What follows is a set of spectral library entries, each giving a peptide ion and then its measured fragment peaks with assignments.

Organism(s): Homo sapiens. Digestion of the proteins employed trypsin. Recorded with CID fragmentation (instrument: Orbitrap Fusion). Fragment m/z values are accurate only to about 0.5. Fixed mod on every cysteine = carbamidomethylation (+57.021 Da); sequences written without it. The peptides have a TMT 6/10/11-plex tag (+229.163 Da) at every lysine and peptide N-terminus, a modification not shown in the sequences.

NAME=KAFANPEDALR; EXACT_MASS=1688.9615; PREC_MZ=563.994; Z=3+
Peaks
moz 175.2 | rel 4 | ann y1; moz 230.2 | rel 3; moz 262.2 | rel 4; moz 280.3 | rel 4; moz 293.2 | rel 3; moz 294.3 | rel 5
moz 315.9 | rel 5; moz 329.9 | rel 7; moz 333.3 | rel 6; moz 342.3 | rel 3; moz 359.4 | rel 29 | ann y3; moz 360.4 | rel 4 | ann y3+i
moz 389.7 | rel 13; moz 403.4 | rel 13 | ann b3^2; moz 411.8 | rel 3; moz 412.8 | rel 4; moz 425.1 | rel 7; moz 434.4 | rel 12 | ann y8-H2O^2
moz 439.0 | rel 14 | ann b4^2; moz 461.3 | rel 10; moz 462.4 | rel 6; moz 463.5 | rel 4; moz 474.3 | rel 9 | ann y4; moz 481.9 | rel 6
moz 493.8 | rel 17; moz 496.0 | rel 43 | ann b5^2; moz 527.8 | rel 11; moz 538.0 | rel 13; moz 542.2 | rel 3; moz 543.2 | rel 6
moz 544.5 | rel 5 | ann b6^2; moz 549.5 | rel 15; moz 551.9 | rel 5; moz 574.4 | rel 7; moz 575.4 | rel 5; moz 595.0 | rel 6
moz 600.6 | rel 3; moz 609.1 | rel 16 | ann b7^2; moz 615.0 | rel 18; moz 636.4 | rel 3; moz 657.9 | rel 7; moz 666.6 | rel 100 | ann b8^2
moz 678.8 | rel 3; moz 700.3 | rel 13 | ann y6; moz 702.0 | rel 35 | ann b9^2; moz 703.3 | rel 7; moz 704.3 | rel 7; moz 709.3 | rel 6
moz 710.3 | rel 6; moz 714.5 | rel 19; moz 731.0 | rel 5; moz 758.6 | rel 20 | ann b10^2; moz 766.6 | rel 17; moz 767.9 | rel 57
moz 814.2 | rel 4; moz 822.2 | rel 8; moz 823.2 | rel 11; moz 824.3 | rel 4; moz 866.2 | rel 3; moz 867.2 | rel 5
moz 868.4 | rel 3; moz 885.2 | rel 5; moz 990.3 | rel 4; moz 1115.1 | rel 4
Conf.: confident